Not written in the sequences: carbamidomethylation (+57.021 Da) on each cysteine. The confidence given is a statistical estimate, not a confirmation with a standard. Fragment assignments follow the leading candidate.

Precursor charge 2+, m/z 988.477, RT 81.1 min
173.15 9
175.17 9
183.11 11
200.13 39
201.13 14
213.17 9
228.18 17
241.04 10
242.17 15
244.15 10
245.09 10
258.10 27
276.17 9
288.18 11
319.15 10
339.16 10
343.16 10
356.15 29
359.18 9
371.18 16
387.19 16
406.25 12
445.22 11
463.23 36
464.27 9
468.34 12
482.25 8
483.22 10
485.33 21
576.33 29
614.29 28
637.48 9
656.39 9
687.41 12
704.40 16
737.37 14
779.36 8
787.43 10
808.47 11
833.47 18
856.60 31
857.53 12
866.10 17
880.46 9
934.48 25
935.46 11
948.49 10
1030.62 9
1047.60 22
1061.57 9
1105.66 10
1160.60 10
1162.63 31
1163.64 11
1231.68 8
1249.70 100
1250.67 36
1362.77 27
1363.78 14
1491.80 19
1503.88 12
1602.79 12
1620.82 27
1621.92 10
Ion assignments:
y3	319.15
y4	406.25
y5	463.23
y6	576.33
y7	704.40
y8	833.47
y9	934.48
y10	1047.60
y11	1162.63
y12	1249.70
y13	1362.77
y14	1491.80
y15	1620.82
b2	228.18
b3	356.15
b4	485.33
b5	614.29
y5-H2O	445.22
y7-NH3	687.41
y12-H2O	1231.68
y15-H2O	1602.79
b3-NH3	339.16
b4-NH3	468.34
a2	200.13
y5 M+1	464.27
y9 M+1	935.46
y11 M+1	1163.64
y12 M+1	1250.67
y13 M+1	1363.78
y15 M+1	1621.92
Top hit: NLQEEISDLTEQLGSS[Formyl]GK, probability 0.80 / NLQEEISDLTEQLGS[Formyl]SGK, probability 0.05
Precursor neutral mass: 1974.939 Da

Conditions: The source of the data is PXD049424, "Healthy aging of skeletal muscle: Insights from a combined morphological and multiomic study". The sample was sourced from Homo sapiens. Conditions of this sample: material: skeletal muscle biopsy; clinical group: healthy (no neuromuscular disorder); extract: whole tissue protein lysate, tryptic digest. Digest: trypsin. Tandem mass spectra were obtained on Orbitrap Fusion Lumos by means of HCD fragmentation. The fragment scans are low resolution (about ±0.5 m/z).